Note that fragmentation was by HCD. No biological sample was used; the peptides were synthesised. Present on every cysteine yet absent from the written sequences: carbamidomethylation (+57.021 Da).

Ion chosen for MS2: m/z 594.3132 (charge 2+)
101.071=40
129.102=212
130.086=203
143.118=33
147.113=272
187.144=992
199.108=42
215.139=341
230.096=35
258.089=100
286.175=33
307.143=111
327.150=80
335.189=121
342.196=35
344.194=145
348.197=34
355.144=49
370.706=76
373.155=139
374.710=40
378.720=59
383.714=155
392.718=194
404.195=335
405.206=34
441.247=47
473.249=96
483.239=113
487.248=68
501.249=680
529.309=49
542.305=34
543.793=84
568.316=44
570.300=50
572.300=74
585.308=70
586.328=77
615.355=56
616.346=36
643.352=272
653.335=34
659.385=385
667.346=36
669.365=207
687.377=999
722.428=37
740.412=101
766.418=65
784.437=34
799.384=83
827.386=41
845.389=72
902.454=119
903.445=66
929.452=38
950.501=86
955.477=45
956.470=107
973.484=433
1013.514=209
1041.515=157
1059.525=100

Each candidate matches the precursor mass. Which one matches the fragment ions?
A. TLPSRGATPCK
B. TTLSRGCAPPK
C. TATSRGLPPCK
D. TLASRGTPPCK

D, TLASRGTPPCK. The number of matched b and y ions is 12 for A, 4 for B, 11 for C and 18 for D.

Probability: 99%
Assigned peaks:
b7 687.377
a2 187.144
y4 501.249
y9 973.484
a7 659.385
b2 215.139
y3 404.195
y1 147.113
y1-H2O 129.102
a10 1013.514
b7-H2O 669.365
y1-NH3 130.086
b8^2 392.718
b10 1041.515
b8-H2O^2 383.714
b7^2 344.194
b7-H2O^2 335.189
y8 902.454
y4-H2O 483.239
y2 307.143
y9-NH3 956.470
int(PC) 258.089
y10^2 543.793
b6 586.328
parent-H2O^2 585.308
y9^2 487.248
b8-H2O 766.418
int(PPC) 355.144
b5 529.309
b9^2 441.247
y9-H2O 955.477
b6-H2O 568.316
int(TP) 199.108
int(PC-CO) 230.096
b8 784.437
b3 286.175